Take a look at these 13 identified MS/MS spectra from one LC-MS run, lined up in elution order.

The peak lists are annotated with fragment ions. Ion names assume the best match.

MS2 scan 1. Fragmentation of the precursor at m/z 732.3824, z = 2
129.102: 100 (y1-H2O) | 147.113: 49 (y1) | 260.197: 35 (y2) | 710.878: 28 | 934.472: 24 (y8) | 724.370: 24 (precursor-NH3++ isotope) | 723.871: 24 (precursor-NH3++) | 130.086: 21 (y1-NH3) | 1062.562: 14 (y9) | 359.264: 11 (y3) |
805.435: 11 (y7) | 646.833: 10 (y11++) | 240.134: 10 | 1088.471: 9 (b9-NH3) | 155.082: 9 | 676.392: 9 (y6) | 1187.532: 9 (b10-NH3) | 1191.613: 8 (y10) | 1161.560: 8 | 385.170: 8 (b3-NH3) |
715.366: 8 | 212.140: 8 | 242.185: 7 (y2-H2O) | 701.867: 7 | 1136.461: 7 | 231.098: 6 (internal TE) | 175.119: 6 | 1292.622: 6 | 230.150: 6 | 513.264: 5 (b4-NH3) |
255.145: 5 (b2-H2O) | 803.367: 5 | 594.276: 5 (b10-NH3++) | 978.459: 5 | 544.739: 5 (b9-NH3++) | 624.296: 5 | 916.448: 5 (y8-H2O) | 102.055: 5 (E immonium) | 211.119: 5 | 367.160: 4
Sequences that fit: {"[+43.0058]-KTEKEESTEVLK": 0.99}
Modified residues: carbamylation on the N-terminus | Calculated mass: 1462.7515 Da | Bond coverage: 9 of 11 | Source protein: Calpastatin (CAST, P20810) | Precursor neutral mass: 1462.750 Da

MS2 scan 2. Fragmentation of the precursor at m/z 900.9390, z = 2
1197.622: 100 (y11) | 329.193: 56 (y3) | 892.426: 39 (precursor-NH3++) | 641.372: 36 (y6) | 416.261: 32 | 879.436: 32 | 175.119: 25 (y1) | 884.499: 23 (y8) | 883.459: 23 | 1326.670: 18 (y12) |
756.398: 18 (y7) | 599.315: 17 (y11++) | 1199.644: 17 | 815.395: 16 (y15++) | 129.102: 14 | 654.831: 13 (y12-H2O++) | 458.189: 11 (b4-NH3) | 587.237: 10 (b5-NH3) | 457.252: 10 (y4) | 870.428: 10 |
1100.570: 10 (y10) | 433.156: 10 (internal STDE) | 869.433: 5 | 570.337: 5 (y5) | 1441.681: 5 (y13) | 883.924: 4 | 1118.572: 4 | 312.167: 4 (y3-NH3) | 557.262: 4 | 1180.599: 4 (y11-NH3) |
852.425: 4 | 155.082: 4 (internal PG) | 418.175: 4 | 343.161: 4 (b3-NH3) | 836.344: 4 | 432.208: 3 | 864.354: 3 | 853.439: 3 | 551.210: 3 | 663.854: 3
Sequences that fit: {"[+43.0058]-KSTDEPSEKDALQPGR": 0.99}
Modified residues: carbamylation on the N-terminus | Calculated mass: 1799.8650 Da | Bond coverage: 12 of 15 | Source protein: Fructose-1,6-bisphosphatase 1 (FBP1, P09467) | Precursor neutral mass: 1799.863 Da

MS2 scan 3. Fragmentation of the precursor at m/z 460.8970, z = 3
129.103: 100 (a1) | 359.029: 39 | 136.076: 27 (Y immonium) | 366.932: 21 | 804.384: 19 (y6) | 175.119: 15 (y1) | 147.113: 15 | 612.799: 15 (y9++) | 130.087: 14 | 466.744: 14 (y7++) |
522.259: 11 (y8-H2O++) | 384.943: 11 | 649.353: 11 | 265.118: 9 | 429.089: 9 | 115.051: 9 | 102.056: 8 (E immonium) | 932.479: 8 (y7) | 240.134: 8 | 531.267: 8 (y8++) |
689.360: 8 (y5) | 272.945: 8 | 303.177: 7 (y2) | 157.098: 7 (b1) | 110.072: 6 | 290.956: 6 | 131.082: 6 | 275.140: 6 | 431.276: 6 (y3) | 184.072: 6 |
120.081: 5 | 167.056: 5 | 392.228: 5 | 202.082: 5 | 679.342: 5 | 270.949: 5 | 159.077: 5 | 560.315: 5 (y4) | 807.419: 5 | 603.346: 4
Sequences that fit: {"[+43.0058]-IYEKDEEKQR": 0.99}
Modified residues: carbamylation on the N-terminus | Calculated mass: 1379.6681 Da | Bond coverage: 9 of 9 | Source protein: Glyoxalase domain-containing protein 4 (GLOD4, Q9HC38) | Precursor neutral mass: 1379.669 Da

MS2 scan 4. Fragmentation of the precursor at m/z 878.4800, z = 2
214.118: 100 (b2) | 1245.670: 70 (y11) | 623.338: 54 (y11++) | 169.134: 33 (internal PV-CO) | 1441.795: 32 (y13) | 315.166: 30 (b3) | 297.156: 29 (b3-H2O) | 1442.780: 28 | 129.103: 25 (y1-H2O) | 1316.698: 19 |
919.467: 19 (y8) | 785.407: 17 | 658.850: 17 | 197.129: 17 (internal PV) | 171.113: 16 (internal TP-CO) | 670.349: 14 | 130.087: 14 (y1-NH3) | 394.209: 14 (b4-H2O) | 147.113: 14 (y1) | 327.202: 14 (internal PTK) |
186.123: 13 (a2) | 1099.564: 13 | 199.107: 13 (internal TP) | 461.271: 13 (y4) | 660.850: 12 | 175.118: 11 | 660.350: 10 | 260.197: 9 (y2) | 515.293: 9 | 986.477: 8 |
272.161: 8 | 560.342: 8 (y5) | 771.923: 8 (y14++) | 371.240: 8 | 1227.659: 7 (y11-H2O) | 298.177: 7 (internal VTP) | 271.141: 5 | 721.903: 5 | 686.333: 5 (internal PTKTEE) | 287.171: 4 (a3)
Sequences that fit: {"[+43.0058]-AVTPVPTKTEEVSNLK": 0.99}
Modified residues: carbamylation on the N-terminus | Calculated mass: 1754.9414 Da | Bond coverage: 8 of 15 | Source protein: La-related protein 1 (LARP1, Q6PKG0) | Precursor neutral mass: 1754.945 Da

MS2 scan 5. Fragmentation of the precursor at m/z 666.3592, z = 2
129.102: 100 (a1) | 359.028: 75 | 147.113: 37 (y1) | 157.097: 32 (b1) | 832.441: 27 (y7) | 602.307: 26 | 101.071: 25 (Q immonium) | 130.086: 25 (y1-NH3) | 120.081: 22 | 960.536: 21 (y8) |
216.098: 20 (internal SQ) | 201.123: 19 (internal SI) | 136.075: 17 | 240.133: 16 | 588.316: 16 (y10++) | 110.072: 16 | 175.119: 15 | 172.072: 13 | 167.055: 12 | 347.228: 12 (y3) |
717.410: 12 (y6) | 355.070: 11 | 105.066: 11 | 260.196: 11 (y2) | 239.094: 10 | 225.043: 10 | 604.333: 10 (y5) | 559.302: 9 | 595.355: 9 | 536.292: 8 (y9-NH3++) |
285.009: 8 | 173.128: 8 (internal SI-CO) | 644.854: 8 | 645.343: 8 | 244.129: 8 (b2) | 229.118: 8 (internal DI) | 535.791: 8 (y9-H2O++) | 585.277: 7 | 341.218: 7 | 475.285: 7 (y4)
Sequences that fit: {"[+43.0058]-ISQKDIEQSIK": 0.99}
Modified residues: carbamylation on the N-terminus | Calculated mass: 1330.7092 Da | Bond coverage: 10 of 10 | Source protein: Annexin A4 (ANXA4, P09525) | Precursor neutral mass: 1330.704 Da

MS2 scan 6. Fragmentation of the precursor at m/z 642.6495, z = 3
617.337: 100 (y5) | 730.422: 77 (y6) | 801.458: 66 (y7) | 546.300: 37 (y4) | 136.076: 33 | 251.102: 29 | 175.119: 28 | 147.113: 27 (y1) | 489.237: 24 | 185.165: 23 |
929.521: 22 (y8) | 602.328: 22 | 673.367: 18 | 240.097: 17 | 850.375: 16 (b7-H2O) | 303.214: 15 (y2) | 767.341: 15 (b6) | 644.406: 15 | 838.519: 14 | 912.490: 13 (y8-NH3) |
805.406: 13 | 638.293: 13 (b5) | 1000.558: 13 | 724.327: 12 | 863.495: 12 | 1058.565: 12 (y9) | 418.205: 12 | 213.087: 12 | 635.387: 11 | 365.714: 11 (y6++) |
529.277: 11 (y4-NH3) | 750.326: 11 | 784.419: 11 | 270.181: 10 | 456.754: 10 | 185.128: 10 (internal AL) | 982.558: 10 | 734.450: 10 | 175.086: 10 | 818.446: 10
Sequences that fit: {"[+43.0058]-GFKFDETEQALANERK": 0.99}
Modified residues: carbamylation on the N-terminus | Calculated mass: 1924.9279 Da | Bond coverage: 10 of 15 | Source protein: Probable ATP-dependent RNA helicase DDX46 (DDX46, Q7L014) | Precursor neutral mass: 1924.927 Da

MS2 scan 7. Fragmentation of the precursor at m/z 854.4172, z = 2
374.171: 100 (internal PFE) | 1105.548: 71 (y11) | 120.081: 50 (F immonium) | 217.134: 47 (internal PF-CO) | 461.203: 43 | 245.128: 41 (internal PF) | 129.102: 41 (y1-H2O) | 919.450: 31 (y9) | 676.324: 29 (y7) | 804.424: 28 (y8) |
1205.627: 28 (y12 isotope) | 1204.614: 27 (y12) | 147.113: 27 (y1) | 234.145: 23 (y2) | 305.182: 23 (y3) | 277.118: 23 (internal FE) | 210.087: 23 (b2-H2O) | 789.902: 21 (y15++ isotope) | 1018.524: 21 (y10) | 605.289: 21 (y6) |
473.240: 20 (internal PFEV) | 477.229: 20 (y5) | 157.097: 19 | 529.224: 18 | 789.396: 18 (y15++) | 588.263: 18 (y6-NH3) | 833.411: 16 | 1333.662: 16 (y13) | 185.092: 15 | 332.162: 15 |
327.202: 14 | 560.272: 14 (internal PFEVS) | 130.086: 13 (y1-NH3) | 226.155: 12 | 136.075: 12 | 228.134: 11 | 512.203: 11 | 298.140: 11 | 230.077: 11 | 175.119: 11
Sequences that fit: {"[+43.0058]-SPFEVSVDKAQGDASK": 0.99}
Modified residues: carbamylation on the N-terminus | Calculated mass: 1706.8111 Da | Bond coverage: 13 of 15 | Source protein: Filamin-B (FLNB, O75369) | Precursor neutral mass: 1706.820 Da

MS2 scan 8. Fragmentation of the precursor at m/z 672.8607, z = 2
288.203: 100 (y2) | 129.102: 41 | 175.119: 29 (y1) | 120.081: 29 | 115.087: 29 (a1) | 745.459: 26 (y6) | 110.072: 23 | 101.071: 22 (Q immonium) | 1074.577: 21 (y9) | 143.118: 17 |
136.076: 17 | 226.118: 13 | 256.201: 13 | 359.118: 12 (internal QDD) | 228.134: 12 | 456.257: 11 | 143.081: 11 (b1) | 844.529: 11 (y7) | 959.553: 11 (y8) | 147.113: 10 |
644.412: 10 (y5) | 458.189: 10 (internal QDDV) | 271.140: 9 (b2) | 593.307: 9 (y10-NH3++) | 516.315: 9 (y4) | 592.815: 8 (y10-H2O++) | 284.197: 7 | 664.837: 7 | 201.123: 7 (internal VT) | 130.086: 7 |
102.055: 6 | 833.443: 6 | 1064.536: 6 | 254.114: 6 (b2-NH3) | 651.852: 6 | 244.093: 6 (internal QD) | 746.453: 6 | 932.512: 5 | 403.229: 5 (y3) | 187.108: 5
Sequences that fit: {"[+43.0058]-VQDDVTKLDLR": 0.99}
Modified residues: carbamylation on the N-terminus | Calculated mass: 1343.7045 Da | Bond coverage: 10 of 10 | Source protein: CCA tRNA nucleotidyltransferase 1, mitochondrial (TRNT1, Q96Q11) | Precursor neutral mass: 1343.707 Da

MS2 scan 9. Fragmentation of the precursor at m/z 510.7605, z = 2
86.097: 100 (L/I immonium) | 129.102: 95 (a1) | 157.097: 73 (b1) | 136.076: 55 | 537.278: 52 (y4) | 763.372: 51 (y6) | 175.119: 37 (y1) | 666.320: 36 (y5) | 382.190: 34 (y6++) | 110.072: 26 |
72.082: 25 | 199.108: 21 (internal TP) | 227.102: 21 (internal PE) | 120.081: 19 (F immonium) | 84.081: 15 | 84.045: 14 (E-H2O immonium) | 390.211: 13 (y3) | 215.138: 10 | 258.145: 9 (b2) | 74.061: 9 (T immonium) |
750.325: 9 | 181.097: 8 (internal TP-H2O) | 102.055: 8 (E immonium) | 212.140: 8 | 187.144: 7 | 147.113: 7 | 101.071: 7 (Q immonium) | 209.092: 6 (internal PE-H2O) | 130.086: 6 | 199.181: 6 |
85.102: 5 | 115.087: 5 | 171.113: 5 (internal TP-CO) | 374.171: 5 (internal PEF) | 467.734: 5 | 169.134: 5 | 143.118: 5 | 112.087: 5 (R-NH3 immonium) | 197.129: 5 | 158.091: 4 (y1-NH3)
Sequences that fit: {"[+43.0058]-LTPEFSQR": 0.99}
Modified residues: carbamylation on the N-terminus | Calculated mass: 1019.5036 Da | Bond coverage: 6 of 7 | Source protein: Glutathione S-transferase LANCL1 (LANCL1, O43813) | Precursor neutral mass: 1019.506 Da

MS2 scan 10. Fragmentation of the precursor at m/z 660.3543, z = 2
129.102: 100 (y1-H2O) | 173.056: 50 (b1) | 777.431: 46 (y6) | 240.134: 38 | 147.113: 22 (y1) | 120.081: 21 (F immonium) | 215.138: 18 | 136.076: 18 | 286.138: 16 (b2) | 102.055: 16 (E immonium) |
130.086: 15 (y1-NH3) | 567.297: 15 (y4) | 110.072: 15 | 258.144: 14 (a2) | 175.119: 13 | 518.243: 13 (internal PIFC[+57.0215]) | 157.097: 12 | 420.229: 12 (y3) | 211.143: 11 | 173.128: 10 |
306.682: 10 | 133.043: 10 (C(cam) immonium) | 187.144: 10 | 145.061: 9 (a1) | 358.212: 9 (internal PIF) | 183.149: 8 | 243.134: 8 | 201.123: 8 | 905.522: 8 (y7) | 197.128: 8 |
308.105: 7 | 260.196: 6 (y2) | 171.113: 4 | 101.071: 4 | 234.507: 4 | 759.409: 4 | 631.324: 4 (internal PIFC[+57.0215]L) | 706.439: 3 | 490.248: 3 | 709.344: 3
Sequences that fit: {"[+43.0058]-ELEKPIFC[+57.0215]LK": 0.99}
Modified residues: carbamylation on the N-terminus and carbamidomethylation on C8 | Calculated mass: 1318.6955 Da | Bond coverage: 8 of 9 | Source protein: Protein unc-13 homolog D (UNC13D, Q70J99) | Precursor neutral mass: 1318.694 Da

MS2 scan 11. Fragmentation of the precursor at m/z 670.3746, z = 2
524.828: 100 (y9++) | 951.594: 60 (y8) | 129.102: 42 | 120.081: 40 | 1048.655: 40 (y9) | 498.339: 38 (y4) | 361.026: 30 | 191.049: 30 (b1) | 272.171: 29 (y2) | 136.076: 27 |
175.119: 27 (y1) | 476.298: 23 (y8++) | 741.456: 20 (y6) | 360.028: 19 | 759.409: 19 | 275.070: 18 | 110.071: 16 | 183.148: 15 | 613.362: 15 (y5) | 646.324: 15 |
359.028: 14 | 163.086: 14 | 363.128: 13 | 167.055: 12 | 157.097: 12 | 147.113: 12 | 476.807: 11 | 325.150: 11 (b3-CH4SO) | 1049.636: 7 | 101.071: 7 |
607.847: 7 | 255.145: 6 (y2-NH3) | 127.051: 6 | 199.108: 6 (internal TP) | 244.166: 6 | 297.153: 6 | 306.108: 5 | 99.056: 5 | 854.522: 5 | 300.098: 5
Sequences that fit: {"[+43.0058]-M[+15.9949]TPPIKDLLPR": 0.99}
Modified residues: carbamylation on the N-terminus and oxidation on M1 | Calculated mass: 1338.7330 Da | Bond coverage: 8 of 10 | Source protein: Splicing factor 3B subunit 1 (SF3B1, O75533) | Precursor neutral mass: 1338.735 Da

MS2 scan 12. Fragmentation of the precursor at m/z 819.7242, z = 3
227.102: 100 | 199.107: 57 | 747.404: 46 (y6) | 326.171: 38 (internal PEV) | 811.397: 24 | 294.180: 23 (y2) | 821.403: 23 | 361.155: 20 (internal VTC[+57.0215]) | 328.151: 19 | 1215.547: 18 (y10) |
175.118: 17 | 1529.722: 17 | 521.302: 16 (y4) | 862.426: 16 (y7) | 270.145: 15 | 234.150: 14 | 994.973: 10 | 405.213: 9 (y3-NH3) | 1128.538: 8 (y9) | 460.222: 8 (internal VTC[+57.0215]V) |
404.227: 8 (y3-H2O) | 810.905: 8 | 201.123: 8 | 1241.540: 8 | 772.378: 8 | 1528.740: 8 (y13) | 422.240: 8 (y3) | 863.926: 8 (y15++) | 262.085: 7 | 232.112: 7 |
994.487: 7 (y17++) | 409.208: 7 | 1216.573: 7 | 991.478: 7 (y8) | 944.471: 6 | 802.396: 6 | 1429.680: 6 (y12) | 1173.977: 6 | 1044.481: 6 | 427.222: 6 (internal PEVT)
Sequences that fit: {"[+43.0058]-TPEVTC[+57.0215]VVVDVSHEDPEVQFK": 0.99}
Modified residues: carbamylation on the N-terminus and carbamidomethylation on C6 | Calculated mass: 2456.1530 Da | Bond coverage: 12 of 20 | Source protein: Immunoglobulin heavy constant gamma 3 (IGHG3, P01860) | Precursor neutral mass: 2456.151 Da

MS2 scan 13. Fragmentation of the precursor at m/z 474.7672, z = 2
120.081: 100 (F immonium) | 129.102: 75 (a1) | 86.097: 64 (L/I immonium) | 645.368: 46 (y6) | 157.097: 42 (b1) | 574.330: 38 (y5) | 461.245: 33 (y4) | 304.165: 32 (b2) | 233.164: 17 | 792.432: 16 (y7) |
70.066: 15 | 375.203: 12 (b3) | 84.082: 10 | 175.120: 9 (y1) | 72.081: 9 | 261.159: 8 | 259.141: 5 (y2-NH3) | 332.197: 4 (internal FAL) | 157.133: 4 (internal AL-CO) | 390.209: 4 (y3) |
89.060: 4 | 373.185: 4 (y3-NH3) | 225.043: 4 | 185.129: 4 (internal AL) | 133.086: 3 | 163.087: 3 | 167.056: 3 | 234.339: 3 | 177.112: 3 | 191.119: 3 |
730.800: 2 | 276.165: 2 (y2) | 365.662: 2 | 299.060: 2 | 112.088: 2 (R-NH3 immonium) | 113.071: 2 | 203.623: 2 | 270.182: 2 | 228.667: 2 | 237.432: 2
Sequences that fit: {"[+43.0058]-LFALANTR": 0.99}
Modified residues: carbamylation on the N-terminus | Calculated mass: 947.5189 Da | Bond coverage: 7 of 7 | Source protein: Leiomodin-1 (LMOD1, P29536) | Precursor neutral mass: 947.520 Da

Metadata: Origin (species): Homo sapiens. The enzyme used for digestion was trypsin. Tandem mass spectra were obtained by HCD.